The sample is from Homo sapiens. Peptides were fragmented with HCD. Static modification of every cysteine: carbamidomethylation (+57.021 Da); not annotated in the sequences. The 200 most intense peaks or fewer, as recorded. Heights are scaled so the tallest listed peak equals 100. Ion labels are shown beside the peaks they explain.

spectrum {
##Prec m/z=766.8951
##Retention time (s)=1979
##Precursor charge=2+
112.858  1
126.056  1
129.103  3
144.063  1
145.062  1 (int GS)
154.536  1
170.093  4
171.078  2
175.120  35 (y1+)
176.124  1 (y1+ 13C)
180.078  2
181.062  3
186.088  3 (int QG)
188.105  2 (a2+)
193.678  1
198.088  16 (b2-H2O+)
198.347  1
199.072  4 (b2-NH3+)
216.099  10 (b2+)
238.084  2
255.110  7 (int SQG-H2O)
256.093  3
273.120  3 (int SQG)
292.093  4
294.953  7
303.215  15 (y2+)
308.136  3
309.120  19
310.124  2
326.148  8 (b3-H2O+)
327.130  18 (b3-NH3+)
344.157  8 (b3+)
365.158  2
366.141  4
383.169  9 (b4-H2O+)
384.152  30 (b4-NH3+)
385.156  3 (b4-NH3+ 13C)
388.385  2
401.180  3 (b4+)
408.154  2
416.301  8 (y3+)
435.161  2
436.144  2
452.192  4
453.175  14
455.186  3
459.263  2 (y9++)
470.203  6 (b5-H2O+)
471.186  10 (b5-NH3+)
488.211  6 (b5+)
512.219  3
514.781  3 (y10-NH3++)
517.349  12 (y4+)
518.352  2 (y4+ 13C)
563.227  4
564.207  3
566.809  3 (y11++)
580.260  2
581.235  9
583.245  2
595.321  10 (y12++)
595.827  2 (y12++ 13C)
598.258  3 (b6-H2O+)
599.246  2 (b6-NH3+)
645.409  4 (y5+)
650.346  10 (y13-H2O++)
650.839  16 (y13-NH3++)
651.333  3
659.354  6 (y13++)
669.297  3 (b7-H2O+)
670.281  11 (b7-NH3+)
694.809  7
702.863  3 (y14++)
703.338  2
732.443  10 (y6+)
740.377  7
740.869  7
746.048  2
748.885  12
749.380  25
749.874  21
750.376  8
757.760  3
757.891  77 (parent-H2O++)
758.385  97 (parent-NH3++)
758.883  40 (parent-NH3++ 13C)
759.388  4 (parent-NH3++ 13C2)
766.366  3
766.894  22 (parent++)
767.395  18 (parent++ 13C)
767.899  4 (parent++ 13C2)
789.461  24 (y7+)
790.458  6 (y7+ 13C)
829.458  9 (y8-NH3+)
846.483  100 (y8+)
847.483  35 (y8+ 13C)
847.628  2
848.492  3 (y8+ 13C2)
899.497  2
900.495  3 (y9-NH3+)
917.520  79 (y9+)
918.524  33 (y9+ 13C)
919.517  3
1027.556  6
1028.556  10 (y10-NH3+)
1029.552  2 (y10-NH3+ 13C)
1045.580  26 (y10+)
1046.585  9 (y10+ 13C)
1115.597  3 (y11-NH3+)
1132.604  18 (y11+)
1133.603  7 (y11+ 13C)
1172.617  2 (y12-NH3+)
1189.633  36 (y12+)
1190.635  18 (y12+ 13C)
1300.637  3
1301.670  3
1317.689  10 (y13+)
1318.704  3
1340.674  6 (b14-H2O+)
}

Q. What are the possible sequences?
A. QSQGSQAGGSQTLKR
Assignment confidence: firm, 99%

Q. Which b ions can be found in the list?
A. b2, b3, b4 and b5.

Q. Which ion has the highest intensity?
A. Peak at m/z 846.483, assigned y8+: the last 8 residues (GGSQTLKR), charge 1+.

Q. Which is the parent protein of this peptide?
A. Septin-6 (SEPTIN6, Q14141), residues 407 to 421.

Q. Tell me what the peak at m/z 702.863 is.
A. m/z 702.863 is identified as y14++, representing the last 14 residues (SQGSQAGGSQTLKR), charge 2+.